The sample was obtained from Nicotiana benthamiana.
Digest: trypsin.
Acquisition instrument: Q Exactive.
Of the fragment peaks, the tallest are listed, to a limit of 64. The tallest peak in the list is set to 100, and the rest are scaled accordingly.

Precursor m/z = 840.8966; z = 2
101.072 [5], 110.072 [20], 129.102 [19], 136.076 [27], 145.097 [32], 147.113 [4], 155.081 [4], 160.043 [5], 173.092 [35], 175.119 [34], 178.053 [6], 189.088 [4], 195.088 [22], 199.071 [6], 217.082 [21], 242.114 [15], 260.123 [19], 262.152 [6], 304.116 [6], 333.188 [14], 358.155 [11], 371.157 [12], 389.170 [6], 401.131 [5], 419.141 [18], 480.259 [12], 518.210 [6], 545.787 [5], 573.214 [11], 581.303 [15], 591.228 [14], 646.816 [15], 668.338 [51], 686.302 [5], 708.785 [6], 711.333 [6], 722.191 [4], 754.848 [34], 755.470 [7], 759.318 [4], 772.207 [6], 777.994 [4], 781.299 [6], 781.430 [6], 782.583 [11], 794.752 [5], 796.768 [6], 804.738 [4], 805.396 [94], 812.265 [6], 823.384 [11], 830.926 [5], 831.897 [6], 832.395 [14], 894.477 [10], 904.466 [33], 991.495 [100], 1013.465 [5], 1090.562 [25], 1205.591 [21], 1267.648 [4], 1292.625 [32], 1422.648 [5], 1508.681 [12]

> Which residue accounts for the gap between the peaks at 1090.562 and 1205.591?
The spacing comes out at 115.029. That corresponds to aspartate (D), residue mass 115.027.

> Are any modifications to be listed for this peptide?
Nope.

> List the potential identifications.
TASESDVSVHSTFASR [high]

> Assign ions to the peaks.
110.072 → immonium H
145.097 → a2
155.081 → b2-H2O
173.092 → b2
175.119 → y1
189.088 → internal-ST
199.071 → internal-SE-H2O
217.082 → internal-SE
242.114 → b3-H2O
260.123 → b3
262.152 → y2
304.116 → internal-SES
333.188 → y3
371.157 → b4-H2O
389.170 → b4
419.141 → internal-SESD
480.259 → y4
545.787 → y10^2
573.214 → b6-H2O
581.303 → y5
591.228 → b6
646.816 → y12^2
668.338 → y6
711.333 → y13^2
754.848 → y14^2
759.318 → b8-H2O
805.396 → y7
831.897 → precursor-H2O^2
832.395 → precursor-NH3^2
904.466 → y8
991.495 → y9
1013.465 → b10
1090.562 → y10
1205.591 → y11
1292.625 → y12
1508.681 → y14

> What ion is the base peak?
The peak at m/z 991.495 is the ion y9, which here means the last 9 residues (SVHSTFASR), charge 1+.